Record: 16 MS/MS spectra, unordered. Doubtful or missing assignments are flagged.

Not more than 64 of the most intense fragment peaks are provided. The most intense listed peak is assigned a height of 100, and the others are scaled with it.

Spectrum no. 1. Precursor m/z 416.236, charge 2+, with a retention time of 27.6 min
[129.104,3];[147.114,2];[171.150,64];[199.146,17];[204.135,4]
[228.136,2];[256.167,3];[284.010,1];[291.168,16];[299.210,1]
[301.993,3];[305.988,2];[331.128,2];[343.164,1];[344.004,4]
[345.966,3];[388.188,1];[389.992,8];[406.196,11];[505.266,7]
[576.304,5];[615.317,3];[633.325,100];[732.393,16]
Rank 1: VVGAVDSGK (prob. 99%)
Labelled peaks: {"129.104": "y1-H2O", "147.114": "y1", "171.150": "a2", "199.146": "b2", "204.135": "y2", "228.136": "int VGA", "256.167": "b3", "291.168": "y3", "343.164": "int GAVD", "388.188": "y4-H2O", "406.196": "y4", "505.266": "y5", "576.304": "y6", "615.317": "y7-H2O", "633.325": "y7", "732.393": "y8"}

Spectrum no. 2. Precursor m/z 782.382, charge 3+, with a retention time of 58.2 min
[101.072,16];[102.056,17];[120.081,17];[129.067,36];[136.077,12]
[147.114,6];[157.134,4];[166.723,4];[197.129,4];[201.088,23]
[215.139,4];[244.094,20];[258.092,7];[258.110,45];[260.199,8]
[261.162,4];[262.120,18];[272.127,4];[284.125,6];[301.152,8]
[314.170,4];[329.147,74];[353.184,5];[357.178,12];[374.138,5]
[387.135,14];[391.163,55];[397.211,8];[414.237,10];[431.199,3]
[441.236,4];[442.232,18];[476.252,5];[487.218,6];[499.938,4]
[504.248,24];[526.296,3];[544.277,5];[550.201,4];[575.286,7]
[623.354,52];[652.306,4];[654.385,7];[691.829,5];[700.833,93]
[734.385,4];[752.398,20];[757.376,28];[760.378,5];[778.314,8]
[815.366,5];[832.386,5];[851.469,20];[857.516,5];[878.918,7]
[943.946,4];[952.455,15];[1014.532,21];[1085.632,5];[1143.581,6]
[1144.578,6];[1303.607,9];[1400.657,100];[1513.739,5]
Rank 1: GAQ[Deamidated]AIFNELPC[Carbamidomethyl]EYVEPHELK (prob. 99%)
Labelled peaks: {"101.072": "a2", "102.056": "immonium E", "120.081": "immonium F", "129.067": "b2", "136.077": "immonium Y", "147.114": "y1", "201.088": "int AQ[Deamidated]", "244.094": "int NE", "258.092": "int PC[Carbamidomethyl]", "258.110": "b3", "260.199": "y2", "261.162": "int IF", "262.120": "int FN", "272.127": "int AQ[Deamidated]A", "301.152": "a4", "314.170": "int Q[Deamidated]AI", "329.147": "b4", "357.178": "int NEL", "387.135": "int PC[Carbamidomethyl]E", "391.163": "int FNE", "414.237": "a5", "442.232": "b5", "504.248": "int IFNE", "526.296": "y4", "550.201": "int PC[Carbamidomethyl]EY", "623.354": "y5", "652.306": "y10++", "691.829": "y11-H2O++", "700.833": "y11++", "734.385": "y6-H2O", "752.398": "y6", "757.376": "y12++", "778.314": "int PC[Carbamidomethyl]EYVE", "815.366": "b8-NH3", "832.386": "b8", "851.469": "y7", "878.918": "y14++", "943.946": "y15-NH3++", "952.455": "y15++", "1014.532": "y8", "1143.581": "y9", "1144.578": "y9 isotope", "1303.607": "y10", "1400.657": "y11", "1513.739": "y12"}

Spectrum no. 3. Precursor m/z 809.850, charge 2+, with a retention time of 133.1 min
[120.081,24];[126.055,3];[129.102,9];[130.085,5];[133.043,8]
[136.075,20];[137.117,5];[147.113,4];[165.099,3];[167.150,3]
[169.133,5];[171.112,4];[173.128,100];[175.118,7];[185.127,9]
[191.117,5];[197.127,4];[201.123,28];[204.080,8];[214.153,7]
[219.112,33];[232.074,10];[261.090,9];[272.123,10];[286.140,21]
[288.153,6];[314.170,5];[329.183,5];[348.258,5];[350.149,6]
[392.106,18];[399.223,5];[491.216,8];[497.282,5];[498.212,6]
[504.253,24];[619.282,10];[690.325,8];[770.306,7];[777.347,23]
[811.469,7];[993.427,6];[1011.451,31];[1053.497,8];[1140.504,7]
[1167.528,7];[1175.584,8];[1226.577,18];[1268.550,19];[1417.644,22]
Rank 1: FAMEQSFSADTGGGGR selected as M+1 (prob. 90%)
Labelled peaks: {"120.081": "immonium F", "175.118": "y1", "191.117": "a2", "219.112": "b2", "350.149": "b3", "504.253": "y6", "619.282": "y7", "690.325": "y8", "777.347": "y9", "993.427": "y11-H2O", "1011.451": "y11", "1268.550": "y13"}

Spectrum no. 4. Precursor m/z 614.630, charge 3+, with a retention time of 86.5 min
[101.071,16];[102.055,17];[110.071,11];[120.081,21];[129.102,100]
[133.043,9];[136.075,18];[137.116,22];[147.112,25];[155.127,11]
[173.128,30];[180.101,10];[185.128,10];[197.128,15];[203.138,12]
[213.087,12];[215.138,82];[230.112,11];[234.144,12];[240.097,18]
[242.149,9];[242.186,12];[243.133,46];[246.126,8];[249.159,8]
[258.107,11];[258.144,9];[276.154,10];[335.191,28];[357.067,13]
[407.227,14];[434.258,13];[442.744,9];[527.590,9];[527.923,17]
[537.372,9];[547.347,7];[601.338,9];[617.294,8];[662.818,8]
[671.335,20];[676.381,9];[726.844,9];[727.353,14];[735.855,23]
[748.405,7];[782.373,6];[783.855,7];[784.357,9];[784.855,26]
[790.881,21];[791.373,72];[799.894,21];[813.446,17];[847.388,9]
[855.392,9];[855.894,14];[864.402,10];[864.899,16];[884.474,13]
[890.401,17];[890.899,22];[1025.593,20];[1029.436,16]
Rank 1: LEQ[Deamidated]ENDDLAHELVTSK (prob. 95%)
Labelled peaks: {"102.055": "immonium E", "110.071": "immonium H", "129.102": "y1-H2O", "147.112": "y1", "185.128": "int LA", "215.138": "a2", "234.144": "y2", "243.133": "b2", "335.191": "y3", "407.227": "y7++", "434.258": "y4", "442.744": "y8++", "547.347": "y5", "662.818": "y12-NH3++", "671.335": "y12++", "676.381": "y6", "726.844": "y13-H2O++", "735.855": "y13++", "791.373": "y14-H2O++", "813.446": "y7", "855.894": "y15-H2O++", "864.899": "y15++", "884.474": "y8", "1029.436": "b9"}

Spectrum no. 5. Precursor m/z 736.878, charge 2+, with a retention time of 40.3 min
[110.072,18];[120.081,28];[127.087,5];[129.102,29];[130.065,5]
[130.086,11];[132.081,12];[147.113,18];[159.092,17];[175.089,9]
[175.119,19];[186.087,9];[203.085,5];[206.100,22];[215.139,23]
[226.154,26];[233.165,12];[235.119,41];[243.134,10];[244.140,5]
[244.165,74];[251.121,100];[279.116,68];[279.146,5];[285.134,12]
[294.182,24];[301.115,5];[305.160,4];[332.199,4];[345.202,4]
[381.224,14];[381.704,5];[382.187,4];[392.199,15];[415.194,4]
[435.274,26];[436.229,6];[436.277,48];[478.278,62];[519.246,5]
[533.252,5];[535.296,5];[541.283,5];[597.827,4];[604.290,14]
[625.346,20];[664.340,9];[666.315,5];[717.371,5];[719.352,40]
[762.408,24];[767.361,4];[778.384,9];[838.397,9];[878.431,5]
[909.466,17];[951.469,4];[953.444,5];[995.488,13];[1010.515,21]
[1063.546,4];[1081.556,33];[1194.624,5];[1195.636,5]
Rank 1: MFIATFHFPHPK (prob. 99%)
Labelled peaks: {"110.072": "immonium H", "120.081": "immonium F", "129.102": "y1-H2O", "130.086": "y1-NH3", "147.113": "y1", "226.154": "y2-H2O", "235.119": "int PH", "244.165": "y2", "251.121": "a2", "279.116": "b2", "285.134": "int FH", "332.199": "int FIA", "381.224": "y3", "381.704": "y6++", "382.187": "int HFP", "392.199": "b3", "478.278": "y4", "519.246": "int HFPH", "533.252": "int TFHF", "541.283": "y9++", "597.827": "y10++", "625.346": "y5", "762.408": "y6", "909.466": "y7", "995.488": "b8", "1010.515": "y8", "1063.546": "y9-H2O", "1081.556": "y9"}

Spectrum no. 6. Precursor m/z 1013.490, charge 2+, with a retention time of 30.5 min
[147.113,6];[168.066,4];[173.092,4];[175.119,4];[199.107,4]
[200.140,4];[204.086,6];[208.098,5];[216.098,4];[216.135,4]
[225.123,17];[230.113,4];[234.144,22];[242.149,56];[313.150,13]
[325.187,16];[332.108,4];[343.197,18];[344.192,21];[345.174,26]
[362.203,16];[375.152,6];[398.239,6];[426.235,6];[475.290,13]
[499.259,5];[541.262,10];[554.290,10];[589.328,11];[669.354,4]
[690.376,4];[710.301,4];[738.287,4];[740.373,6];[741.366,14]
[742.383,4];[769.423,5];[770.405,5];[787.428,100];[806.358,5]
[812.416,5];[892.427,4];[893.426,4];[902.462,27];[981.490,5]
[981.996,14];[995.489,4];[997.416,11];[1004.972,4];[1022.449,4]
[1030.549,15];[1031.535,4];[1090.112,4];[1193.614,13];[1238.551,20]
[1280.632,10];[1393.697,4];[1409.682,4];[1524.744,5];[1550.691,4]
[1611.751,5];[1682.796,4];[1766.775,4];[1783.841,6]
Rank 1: LQTASDESYKDPTNIQSK selected as M+1 (prob. 90%)
Labelled peaks: {"147.113": "y1", "173.092": "int TA", "199.107": "int PT", "216.098": "int TN", "216.135": "y2-H2O", "225.123": "b2-NH3", "230.113": "int QT", "234.144": "y2", "242.149": "b2", "313.150": "int PTN", "325.187": "b3-H2O", "332.108": "int SDE", "343.197": "b3", "344.192": "y3-H2O", "345.174": "y3-NH3", "362.203": "y3", "375.152": "int TASD", "426.235": "int PTNI", "475.290": "y4", "554.290": "int PTNIQ", "589.328": "y5", "690.376": "y6", "769.423": "y7-H2O", "770.405": "y7-NH3", "787.428": "y7", "892.427": "y16++", "902.462": "y8", "1030.549": "y9", "1193.614": "y10", "1238.551": "b11", "1280.632": "y11", "1409.682": "y12", "1550.691": "b14", "1611.751": "y14", "1682.796": "y15", "1783.841": "y16"}

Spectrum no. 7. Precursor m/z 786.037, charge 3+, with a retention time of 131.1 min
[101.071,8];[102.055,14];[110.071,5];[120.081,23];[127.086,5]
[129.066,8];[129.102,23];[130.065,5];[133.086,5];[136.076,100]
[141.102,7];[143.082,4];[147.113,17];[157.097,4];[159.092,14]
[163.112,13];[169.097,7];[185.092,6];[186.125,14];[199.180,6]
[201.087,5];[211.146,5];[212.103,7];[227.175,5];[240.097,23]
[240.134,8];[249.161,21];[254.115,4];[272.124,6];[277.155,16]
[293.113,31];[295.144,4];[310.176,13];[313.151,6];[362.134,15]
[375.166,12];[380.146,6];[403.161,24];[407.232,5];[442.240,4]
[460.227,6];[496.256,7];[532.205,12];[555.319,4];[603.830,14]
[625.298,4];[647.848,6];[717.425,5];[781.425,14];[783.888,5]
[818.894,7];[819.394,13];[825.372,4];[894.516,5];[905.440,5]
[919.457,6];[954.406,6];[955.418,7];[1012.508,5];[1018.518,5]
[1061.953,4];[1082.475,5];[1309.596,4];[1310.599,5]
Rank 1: QQYESVAAK[Acetyl]NLQEAEEWYK (prob. 55%) or [Acetyl]-QQYESVAAKNLQEAEEWYK (prob. 35%)
Too few site-determining ions to place the modification firmly.
Labelled peaks under the best match: {"101.071": "a1", "102.055": "immonium E", "129.102": "y1-H2O", "136.076": "immonium Y", "147.113": "y1", "159.092": "immonium W", "240.097": "b2-NH3", "310.176": "y2", "313.151": "y4++", "362.134": "int YES-H2O", "380.146": "int YES", "403.161": "b3-NH3", "496.256": "y3", "532.205": "b4-NH3", "625.298": "y4", "825.372": "y6", "954.406": "y7", "955.418": "y7 isotope", "1082.475": "y8", "1309.596": "y10", "1310.599": "y10 isotope"}

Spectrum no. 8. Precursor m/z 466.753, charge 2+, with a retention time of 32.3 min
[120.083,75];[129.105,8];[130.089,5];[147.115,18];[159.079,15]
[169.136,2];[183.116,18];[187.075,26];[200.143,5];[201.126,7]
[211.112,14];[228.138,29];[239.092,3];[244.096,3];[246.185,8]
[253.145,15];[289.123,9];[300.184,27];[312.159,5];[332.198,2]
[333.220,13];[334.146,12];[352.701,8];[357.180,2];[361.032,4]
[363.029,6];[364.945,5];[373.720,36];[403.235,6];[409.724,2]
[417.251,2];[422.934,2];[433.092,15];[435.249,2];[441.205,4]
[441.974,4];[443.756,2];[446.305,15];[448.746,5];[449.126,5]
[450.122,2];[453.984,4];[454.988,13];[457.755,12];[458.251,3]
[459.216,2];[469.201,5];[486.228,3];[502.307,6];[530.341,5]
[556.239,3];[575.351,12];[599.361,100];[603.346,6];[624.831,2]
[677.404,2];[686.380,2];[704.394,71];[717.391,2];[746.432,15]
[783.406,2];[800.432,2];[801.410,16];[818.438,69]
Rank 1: INEEISVK selected as M+1 (prob. 90%)
Labelled peaks: {"129.105": "y1-H2O", "130.089": "y1-NH3", "147.115": "y1", "200.143": "a2", "211.112": "b2-NH3", "228.138": "b2", "246.185": "y2", "333.220": "y3", "352.701": "y6++", "357.180": "b3", "409.724": "y7++", "446.305": "y4", "457.755": "parent-NH3++", "459.216": "int EEIS", "469.201": "b4-NH3", "486.228": "b4", "575.351": "y5", "686.380": "y6-H2O", "704.394": "y6", "800.432": "y7-H2O", "801.410": "y7-NH3", "818.438": "y7"}

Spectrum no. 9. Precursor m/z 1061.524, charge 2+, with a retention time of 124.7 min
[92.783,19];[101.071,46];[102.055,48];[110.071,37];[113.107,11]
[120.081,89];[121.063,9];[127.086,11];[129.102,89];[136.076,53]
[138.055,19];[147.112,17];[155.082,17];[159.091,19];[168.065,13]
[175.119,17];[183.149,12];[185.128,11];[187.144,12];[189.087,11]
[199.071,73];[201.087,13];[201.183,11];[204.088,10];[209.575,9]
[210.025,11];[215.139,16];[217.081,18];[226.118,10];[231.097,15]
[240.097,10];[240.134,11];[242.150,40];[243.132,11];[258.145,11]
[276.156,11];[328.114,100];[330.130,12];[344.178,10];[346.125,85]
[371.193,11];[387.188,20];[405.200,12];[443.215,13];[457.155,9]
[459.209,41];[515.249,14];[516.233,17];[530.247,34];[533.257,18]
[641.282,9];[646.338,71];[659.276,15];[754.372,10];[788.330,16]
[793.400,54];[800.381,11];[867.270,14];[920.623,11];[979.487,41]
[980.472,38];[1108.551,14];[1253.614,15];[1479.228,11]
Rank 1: DTELAEELLQWFLQEEK selected as M+1 (prob. 85%)
Labelled peaks: {"101.071": "immonium Q", "102.055": "immonium E", "120.081": "immonium F", "129.102": "y1-H2O", "147.112": "y1", "159.091": "immonium W", "185.128": "int LA", "189.087": "a2", "199.071": "b2-H2O", "201.087": "int AE", "215.139": "int EL-CO", "217.081": "b2", "231.097": "int TE", "242.150": "int LQ", "243.132": "int EL", "258.145": "y2-H2O", "276.156": "y2", "328.114": "b3-H2O", "330.130": "int AEE", "344.178": "int TEL", "346.125": "b3", "371.193": "int LQE", "387.188": "y3-H2O", "405.200": "y3", "443.215": "int ELAE", "459.209": "b4", "515.249": "y4-H2O", "516.233": "y4-NH3", "530.247": "b5", "533.257": "y4", "641.282": "b6-H2O", "646.338": "y5", "788.330": "b7", "793.400": "y6", "979.487": "y7"}

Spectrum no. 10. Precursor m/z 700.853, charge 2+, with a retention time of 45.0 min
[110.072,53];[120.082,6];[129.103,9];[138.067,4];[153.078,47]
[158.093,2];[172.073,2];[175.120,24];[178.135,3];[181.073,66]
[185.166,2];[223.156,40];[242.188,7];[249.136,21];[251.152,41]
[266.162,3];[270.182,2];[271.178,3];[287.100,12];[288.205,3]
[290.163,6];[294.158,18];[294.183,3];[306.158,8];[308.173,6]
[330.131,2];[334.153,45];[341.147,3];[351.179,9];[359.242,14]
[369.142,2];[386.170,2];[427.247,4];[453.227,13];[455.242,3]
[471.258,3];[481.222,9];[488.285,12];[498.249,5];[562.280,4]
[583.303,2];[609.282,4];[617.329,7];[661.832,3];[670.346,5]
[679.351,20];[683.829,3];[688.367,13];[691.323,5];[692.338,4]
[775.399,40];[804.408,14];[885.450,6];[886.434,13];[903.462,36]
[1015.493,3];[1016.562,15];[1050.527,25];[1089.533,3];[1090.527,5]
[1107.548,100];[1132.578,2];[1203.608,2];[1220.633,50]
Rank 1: [Carbamyl]-HLGFQSAEEALR (prob. 99%)
Labelled peaks: {"110.072": "immonium H", "120.082": "immonium F", "153.078": "a1", "158.093": "y1-NH3", "175.120": "y1", "181.073": "b1", "266.162": "a2", "271.178": "y2-NH3", "288.205": "y2", "294.158": "b2", "330.131": "int AEE", "351.179": "b3", "359.242": "y3", "471.258": "y4-NH3", "488.285": "y4", "498.249": "b4", "609.282": "b5-NH3", "617.329": "y5", "688.367": "y6", "692.338": "parent-NH3++", "775.399": "y7", "885.450": "y8-H2O", "886.434": "y8-NH3", "903.462": "y8", "1050.527": "y9", "1089.533": "y10-H2O", "1090.527": "y10-NH3", "1107.548": "y10", "1203.608": "y11-NH3", "1220.633": "y11"}

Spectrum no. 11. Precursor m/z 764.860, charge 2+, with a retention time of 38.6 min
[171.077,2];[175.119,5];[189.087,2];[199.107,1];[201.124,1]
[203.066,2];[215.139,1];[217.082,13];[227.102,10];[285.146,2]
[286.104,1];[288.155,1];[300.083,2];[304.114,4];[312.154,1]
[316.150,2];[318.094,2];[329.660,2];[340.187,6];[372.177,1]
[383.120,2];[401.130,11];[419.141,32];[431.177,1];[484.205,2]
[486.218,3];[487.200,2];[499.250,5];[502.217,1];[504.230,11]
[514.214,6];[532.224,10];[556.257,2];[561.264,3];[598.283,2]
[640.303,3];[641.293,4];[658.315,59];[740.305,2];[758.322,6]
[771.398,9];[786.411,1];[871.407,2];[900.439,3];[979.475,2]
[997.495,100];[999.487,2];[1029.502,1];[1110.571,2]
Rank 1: TDSDIPEIPPSSDR (prob. 99%)
Labelled peaks: {"175.119": "y1", "189.087": "a2", "199.107": "int PE-CO", "203.066": "int DS", "217.082": "b2", "227.102": "int PE", "286.104": "b3-H2O", "300.083": "int DSD-H2O", "304.114": "b3", "316.150": "int SDI", "318.094": "int DSD", "340.187": "int IPE", "401.130": "b4-H2O", "419.141": "b4", "431.177": "int DSDI", "484.205": "int PPSSD", "499.250": "y9++", "504.230": "a5", "514.214": "b5-H2O", "532.224": "b5", "561.264": "y5", "640.303": "y6-H2O", "641.293": "y6-NH3", "658.315": "y6", "740.305": "b7-H2O", "758.322": "b7", "771.398": "y7", "871.407": "b8", "900.439": "y8", "979.475": "y9-H2O", "997.495": "y9", "1110.571": "y10"}

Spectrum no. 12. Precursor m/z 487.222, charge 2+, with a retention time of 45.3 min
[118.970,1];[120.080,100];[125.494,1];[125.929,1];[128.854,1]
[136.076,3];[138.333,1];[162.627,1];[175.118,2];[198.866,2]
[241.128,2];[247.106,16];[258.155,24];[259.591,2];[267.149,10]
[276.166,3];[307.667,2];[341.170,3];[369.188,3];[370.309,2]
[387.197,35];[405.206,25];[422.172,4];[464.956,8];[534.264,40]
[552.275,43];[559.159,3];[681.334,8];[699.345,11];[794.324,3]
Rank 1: [Gln->pyro-Glu]-QYFFETR (prob. 99%)
Labelled peaks: {"120.080": "immonium F", "136.076": "immonium Y", "175.118": "y1", "247.106": "a2", "258.155": "y2-H2O", "276.166": "y2", "341.170": "y5-H2O++", "387.197": "y3-H2O", "405.206": "y3", "422.172": "b3", "534.264": "y4-H2O", "552.275": "y4", "681.334": "y5-H2O", "699.345": "y5"}

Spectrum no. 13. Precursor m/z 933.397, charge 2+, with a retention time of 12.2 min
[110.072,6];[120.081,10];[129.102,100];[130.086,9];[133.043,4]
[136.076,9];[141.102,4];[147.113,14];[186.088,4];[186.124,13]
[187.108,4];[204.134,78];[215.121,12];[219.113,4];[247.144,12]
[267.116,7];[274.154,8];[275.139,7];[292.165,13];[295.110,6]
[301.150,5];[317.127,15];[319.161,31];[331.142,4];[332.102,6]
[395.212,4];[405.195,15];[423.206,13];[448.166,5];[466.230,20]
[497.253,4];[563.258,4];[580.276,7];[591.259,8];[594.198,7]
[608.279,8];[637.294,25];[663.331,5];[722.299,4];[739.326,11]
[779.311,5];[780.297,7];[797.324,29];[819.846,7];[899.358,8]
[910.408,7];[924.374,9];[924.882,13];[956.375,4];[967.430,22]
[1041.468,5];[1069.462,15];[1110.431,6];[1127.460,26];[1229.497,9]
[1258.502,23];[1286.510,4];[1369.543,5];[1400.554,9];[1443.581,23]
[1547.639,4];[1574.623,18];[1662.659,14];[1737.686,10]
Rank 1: KYMGQMC[Carbamidomethyl]GLC[Carbamidomethyl]GNFDGK (prob. 99%)
Labelled peaks: {"120.081": "immonium F", "129.102": "y1-H2O", "130.086": "y1-NH3", "133.043": "immonium C(cam)", "136.076": "immonium Y", "147.113": "y1", "186.088": "int GQ", "186.124": "y2-H2O", "187.108": "y2-NH3", "204.134": "y2", "267.116": "int YM-CO", "274.154": "b2-H2O", "275.139": "b2-NH3", "292.165": "b2", "295.110": "int YM", "301.150": "y3-H2O", "317.127": "int MGQ", "319.161": "y3", "331.142": "int C[Carbamidomethyl]GL", "332.102": "int C[Carbamidomethyl]GN", "395.212": "a3", "405.195": "b3-H2O", "423.206": "b3", "448.166": "int MGQM", "466.230": "y4", "580.276": "y5", "591.259": "b5-NH3", "637.294": "y6", "722.299": "y13++", "739.326": "b6", "779.311": "y7-H2O", "780.297": "y7-NH3", "797.324": "y7", "899.358": "b7", "910.408": "y8", "924.882": "parent-NH3++", "956.375": "b8", "967.430": "y9", "1041.468": "a9", "1069.462": "b9", "1110.431": "y10-NH3", "1127.460": "y10", "1229.497": "b10", "1258.502": "y11", "1286.510": "b11", "1369.543": "y12-NH3", "1400.554": "b12", "1443.581": "y13", "1574.623": "y14", "1662.659": "b14", "1737.686": "y15"}

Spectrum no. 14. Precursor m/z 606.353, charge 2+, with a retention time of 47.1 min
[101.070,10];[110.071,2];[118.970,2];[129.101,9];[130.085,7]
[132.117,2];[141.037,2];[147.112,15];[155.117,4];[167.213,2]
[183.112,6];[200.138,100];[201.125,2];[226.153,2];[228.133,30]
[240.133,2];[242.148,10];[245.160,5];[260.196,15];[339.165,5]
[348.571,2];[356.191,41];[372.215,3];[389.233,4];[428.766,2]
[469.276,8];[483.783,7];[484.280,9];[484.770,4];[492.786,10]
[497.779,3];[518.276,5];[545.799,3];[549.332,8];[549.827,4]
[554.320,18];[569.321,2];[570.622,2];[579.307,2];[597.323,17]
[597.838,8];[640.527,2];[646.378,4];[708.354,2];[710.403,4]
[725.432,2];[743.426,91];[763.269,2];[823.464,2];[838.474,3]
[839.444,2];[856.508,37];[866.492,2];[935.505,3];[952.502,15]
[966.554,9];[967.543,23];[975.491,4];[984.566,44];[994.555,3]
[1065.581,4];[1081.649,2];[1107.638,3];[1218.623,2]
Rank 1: NIQLPKEEIK (prob. 99%)
Labelled peaks: {"101.070": "immonium Q", "129.101": "y1-H2O", "130.085": "y1-NH3", "147.112": "y1", "200.138": "a2", "226.153": "int PK", "228.133": "b2", "242.148": "int IQ", "260.196": "y2", "339.165": "b3-NH3", "356.191": "b3", "372.215": "y6++", "389.233": "y3", "469.276": "b4", "483.783": "y8-H2O++", "484.280": "y8-NH3++", "492.786": "y8++", "518.276": "y4", "549.332": "y9++", "597.323": "int PKEEI", "597.838": "parent-NH3++", "646.378": "y5", "743.426": "y6", "823.464": "b7", "856.508": "y7", "952.502": "b8", "966.554": "y8-H2O", "967.543": "y8-NH3", "984.566": "y8", "1065.581": "b9"}

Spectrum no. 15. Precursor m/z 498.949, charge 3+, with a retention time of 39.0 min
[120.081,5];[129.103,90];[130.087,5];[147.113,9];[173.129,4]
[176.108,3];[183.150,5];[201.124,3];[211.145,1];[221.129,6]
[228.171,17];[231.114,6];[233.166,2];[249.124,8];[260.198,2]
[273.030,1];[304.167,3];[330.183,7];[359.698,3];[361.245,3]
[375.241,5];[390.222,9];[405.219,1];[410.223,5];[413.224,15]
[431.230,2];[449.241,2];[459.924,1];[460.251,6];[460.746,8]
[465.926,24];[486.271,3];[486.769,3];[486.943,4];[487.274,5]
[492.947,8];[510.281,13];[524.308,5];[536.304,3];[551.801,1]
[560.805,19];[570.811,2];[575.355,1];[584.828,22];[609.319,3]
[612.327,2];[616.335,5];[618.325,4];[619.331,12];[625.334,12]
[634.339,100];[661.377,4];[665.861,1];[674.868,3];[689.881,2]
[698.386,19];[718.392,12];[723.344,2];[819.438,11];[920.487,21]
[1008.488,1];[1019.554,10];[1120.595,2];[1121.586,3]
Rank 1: VKFTVTTGHYTIK (prob. 99%)
Labelled peaks: {"120.081": "immonium F", "129.103": "y1-H2O", "130.087": "y1-NH3", "147.113": "y1", "173.129": "int TV-CO", "201.124": "int TV", "211.145": "b2-NH3", "221.129": "int FT-CO", "228.171": "b2", "231.114": "int FT-H2O", "249.124": "int FT", "260.198": "y2", "359.698": "y6++", "361.245": "y3", "375.241": "b3", "410.223": "y7++", "449.241": "int FTVT", "460.746": "y8++", "465.926": "y12+++", "486.271": "b9++", "492.947": "parent-H2O+++", "510.281": "y9++", "524.308": "y4", "551.801": "y10-H2O++", "560.805": "y10++", "575.355": "b5", "609.319": "b11-H2O++", "618.325": "b11++", "625.334": "y11-H2O++", "634.339": "y11++", "665.861": "b12-H2O++", "674.868": "b12++", "698.386": "y12++", "718.392": "y6", "819.438": "y7", "920.487": "y8", "1019.554": "y9", "1120.595": "y10"}

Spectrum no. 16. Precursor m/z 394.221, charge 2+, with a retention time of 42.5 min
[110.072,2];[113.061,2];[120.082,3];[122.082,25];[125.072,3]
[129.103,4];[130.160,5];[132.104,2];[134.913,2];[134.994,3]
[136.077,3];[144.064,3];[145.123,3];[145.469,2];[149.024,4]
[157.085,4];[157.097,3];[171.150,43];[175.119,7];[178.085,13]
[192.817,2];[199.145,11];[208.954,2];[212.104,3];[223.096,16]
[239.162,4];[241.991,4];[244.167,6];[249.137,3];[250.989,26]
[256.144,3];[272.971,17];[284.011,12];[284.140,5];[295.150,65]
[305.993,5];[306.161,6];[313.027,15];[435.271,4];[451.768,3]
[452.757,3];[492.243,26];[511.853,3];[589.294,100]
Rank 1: VVPWMR (prob. 85%)
Labelled peaks: {"171.150": "a2", "175.119": "y1", "199.145": "b2", "256.144": "int PW-CO", "284.140": "int PW", "295.150": "y4++", "306.161": "y2", "492.243": "y3", "589.294": "y4"}

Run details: The sample under study is from Homo sapiens. Proteolysis: trypsin. Method used for fragmentation: HCD.